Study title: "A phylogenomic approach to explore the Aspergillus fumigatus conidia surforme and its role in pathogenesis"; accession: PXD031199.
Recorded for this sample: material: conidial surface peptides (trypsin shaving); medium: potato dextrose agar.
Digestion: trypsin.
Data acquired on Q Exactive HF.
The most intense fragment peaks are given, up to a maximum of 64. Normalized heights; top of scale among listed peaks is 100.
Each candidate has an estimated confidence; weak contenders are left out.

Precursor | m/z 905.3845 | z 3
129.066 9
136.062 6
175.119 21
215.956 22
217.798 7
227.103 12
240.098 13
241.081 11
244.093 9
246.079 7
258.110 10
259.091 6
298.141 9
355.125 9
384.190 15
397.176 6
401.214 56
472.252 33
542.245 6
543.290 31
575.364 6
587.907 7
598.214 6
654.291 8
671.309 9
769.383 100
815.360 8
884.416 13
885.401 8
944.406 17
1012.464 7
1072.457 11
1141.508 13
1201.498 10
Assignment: QEREQGSEQEEQDEQDPEAAPER (very strong)
Share of listed intensity explained: 82% | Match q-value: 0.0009 | Measured neutral mass: 2713.132 Da | Order taken from the database: Q1-E2, R3-Q5, G6-S7, E11-D13, P17-E18, P21-E22
Assigned peaks: 175.119 (y1), 401.214 (y3), 472.252 (y4), 543.290 (y5), 769.383 (y7), 884.416 (y8), 1012.464 (y9), 1141.508 (y10), 258.110 (b2), 671.309 (b5), 815.360 (b7), 944.406 (b8), 1072.457 (b9), 1201.498 (b10), 384.190 (y3-NH3), 240.098 (b2-H2O), 241.081 (b2-NH3), 397.176 (b3-NH3), 654.291 (b5-NH3), 227.103 (internal-PE), 244.093 (internal-QD), 259.091 (internal-EE), 298.141 (internal-PEA)